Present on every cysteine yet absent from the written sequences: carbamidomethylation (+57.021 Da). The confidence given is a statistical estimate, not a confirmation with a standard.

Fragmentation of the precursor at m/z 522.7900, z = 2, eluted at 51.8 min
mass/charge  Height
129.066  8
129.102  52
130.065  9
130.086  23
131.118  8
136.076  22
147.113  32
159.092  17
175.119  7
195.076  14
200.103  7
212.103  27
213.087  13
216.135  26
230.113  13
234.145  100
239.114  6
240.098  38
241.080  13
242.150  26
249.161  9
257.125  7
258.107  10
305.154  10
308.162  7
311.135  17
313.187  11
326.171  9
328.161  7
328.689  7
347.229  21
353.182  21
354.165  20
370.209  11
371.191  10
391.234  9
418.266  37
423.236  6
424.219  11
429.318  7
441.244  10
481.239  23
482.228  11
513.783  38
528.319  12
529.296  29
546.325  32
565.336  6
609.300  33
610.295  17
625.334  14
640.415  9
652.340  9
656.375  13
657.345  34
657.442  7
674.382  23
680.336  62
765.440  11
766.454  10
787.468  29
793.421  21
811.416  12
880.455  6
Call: QELQQAISK [0.99]
Mods: none; Formula: C44H77N13O16; Mass error: +4.1 ppm; Bonds covered: 7 of 8; Observed mass: 1043.565 Da
Fragment matches: 147.113 (y1), 234.145 (y2), 347.229 (y3), 418.266 (y4), 546.325 (y5), 674.382 (y6), 787.468 (y7), 258.107 (b2), 371.191 (b3), 129.102 (y1-H2O), 130.086 (y1-NH3), 216.135 (y2-H2O), 528.319 (y5-H2O), 529.296 (y5-NH3), 656.375 (y6-H2O), 328.689 (y6-H2O++), 240.098 (b2-H2O), 241.080 (b2-NH3), 353.182 (b3-H2O), 354.165 (b3-NH3), 481.239 (b4-H2O), 482.228 (b4-NH3), 609.300 (b5-H2O), 680.336 (b6-H2O), 793.421 (b7-H2O), 880.455 (b8-H2O), 230.113 (a2), 513.783 (parent-H2O++), 200.103 (internal-QA), 242.150 (internal-LQ), 257.125 (internal-QQ), 313.187 (internal-QAI), 328.161 (internal-QQA), 370.209 (internal-LQQ), 441.244 (internal-LQQA)

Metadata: Taxonomy: Homo sapiens. The experiment used HCD for fragmentation.